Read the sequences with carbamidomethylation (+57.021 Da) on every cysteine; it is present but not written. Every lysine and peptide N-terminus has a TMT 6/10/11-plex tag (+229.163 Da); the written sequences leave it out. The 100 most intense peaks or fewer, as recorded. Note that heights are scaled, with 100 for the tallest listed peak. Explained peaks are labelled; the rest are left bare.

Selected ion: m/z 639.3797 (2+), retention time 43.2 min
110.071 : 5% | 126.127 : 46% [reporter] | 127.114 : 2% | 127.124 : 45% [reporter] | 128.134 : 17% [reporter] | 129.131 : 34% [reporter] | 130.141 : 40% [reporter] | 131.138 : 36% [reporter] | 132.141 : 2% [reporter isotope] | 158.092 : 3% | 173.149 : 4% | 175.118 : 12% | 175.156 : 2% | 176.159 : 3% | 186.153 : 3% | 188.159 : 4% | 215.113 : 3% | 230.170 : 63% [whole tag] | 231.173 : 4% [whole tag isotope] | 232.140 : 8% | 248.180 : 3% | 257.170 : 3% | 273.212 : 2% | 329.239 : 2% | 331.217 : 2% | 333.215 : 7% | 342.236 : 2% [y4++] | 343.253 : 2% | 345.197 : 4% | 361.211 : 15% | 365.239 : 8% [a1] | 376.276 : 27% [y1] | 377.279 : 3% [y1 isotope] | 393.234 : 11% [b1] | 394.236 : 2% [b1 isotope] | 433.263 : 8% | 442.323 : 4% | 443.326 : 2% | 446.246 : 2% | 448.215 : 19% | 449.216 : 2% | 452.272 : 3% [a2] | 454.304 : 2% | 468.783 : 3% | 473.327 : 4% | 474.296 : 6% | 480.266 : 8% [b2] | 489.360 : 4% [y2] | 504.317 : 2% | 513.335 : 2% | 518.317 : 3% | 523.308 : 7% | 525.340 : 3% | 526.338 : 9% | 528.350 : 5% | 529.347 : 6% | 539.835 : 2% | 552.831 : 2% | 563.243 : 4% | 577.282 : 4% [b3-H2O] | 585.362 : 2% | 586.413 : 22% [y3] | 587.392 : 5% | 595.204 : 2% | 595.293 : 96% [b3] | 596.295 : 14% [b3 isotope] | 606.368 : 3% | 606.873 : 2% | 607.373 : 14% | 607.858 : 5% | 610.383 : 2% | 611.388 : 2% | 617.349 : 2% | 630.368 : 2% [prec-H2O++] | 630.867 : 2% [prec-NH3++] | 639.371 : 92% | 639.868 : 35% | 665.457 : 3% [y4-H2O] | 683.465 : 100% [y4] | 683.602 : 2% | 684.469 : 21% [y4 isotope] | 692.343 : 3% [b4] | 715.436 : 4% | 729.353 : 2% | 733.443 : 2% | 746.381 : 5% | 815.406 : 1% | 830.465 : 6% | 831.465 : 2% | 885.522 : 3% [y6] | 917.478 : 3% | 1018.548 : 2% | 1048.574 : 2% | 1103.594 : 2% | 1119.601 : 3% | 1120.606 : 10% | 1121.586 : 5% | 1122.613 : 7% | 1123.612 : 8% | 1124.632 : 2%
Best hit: YSDPPLK - 0.99
Modified residues: only the fixed ones
Monoisotopic mass: 1276.7433 Da
Precursor error: +1.2 ppm
Matched intensity: 60%
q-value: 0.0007
Observed mass: 1276.745 Da
Residues the ladder does not order: none

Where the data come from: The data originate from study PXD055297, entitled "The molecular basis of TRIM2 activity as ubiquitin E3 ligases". The study covers Homo sapiens and Mus musculus. Protease for the digest: trypsin. The spectra were recorded with HCD fragmentation.